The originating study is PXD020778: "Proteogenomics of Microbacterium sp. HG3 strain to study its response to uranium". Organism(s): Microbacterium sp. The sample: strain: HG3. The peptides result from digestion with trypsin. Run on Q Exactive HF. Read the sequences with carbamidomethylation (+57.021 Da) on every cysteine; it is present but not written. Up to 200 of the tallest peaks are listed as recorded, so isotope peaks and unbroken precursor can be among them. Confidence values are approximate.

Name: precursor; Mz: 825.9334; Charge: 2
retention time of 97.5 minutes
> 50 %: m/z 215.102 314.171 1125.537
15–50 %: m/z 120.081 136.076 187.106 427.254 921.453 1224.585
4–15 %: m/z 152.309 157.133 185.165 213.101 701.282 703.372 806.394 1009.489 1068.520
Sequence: DVVLVGFSMGTGELAR
Conf.: highly likely
Modifications: none
Molecular formula: C72H119N19O23S
Monoisotopic mass: 1649.8447 Da
Mass error: +4.6 ppm
Explained intensity: 80%
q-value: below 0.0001
What each peak is: 120.081 = immonium F; 187.106 = a2; 215.102 = b2; 314.171 = b3; 427.254 = b4; 703.372 = y7; 921.453 = y9; 1068.520 = y10; 1125.537 = y11; 1224.585 = y12